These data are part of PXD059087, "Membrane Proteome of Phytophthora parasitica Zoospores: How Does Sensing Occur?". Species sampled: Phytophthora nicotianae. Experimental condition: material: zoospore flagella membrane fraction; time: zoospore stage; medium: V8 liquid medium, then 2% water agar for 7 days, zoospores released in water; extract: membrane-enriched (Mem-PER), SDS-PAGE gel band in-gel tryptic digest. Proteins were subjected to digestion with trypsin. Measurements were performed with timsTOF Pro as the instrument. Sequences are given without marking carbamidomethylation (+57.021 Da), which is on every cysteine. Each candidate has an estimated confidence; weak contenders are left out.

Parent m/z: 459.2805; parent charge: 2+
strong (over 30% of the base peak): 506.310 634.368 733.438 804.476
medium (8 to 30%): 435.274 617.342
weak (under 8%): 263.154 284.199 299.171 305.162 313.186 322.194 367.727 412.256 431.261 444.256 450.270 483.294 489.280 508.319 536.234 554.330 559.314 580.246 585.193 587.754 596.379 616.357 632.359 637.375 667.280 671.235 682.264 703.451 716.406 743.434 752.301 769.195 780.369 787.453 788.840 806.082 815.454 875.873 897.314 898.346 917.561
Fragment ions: 435.274 (y3) | 506.310 (y4) | 634.368 (y5) | 733.438 (y6) | 804.476 (y7) | 284.199 (b3) | 412.256 (b4) | 483.294 (b5) | 596.379 (b6) | 305.162 (y2-NH3) | 489.280 (y4-NH3) | 617.342 (y5-NH3) | 716.406 (y6-NH3) | 787.453 (y7-NH3) | 917.561 (parent) | 299.171 (internal AVQ) | 313.186 (internal QAL)
Proposed sequence: LAVQALFR, probability 0.99
Modifications: none | Monoisotopic mass: 916.5494 Da | Mass error: -3.3 ppm | Share of listed intensity explained: 88% | Bond coverage: 6 of 7 | Neutral mass: 916.546 Da